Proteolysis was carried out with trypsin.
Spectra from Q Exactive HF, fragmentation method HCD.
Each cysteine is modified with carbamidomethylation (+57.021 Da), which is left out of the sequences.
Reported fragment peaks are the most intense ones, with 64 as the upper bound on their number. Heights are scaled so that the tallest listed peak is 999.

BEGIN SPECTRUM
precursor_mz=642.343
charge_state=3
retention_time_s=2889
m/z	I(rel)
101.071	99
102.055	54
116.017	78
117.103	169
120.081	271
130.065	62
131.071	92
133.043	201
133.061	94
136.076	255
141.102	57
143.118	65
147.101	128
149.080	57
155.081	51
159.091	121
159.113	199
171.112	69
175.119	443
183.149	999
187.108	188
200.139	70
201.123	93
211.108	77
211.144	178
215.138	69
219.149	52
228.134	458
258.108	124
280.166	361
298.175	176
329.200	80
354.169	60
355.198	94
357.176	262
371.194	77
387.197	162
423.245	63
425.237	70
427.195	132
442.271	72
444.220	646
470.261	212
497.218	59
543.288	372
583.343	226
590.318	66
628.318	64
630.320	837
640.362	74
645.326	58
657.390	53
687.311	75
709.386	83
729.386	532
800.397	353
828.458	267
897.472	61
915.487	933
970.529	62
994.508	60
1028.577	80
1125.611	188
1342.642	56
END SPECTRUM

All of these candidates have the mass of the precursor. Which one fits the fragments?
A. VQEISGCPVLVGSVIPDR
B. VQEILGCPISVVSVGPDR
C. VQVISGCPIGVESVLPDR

B, peptide VQEILGCPISVVSVGPDR. Per candidate, the matched b and y ions number 5 for A, 15 for B and 3 for C.

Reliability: 0.99
Fragment ions:
ion	m/z
immonium Q	101.071
immonium E	102.055
immonium C(cam)	133.043
internal-LG-CO	143.118
internal-GP	155.081
internal-SV-CO	159.113
internal-LG	171.112
y1+	175.119
internal-PI-CO	183.149
internal-SV	187.108
a2+	200.139
internal-IS	201.123
b2-NH3+	211.108
internal-PI	211.144
b2+	228.134
internal-QE	258.108
internal-PIS-H2O	280.166
internal-PIS	298.175
b3+	357.176
internal-QEI	371.194
y3+	387.197
y4-NH3+	427.195
y4+	444.220
b4+	470.261
y5+	543.288
b5+	583.343
y6+	630.320
b6+	640.362
y7+	729.386
b7+	800.397
y8+	828.458
y9-H2O+	897.472
y9+	915.487
y10+	1028.577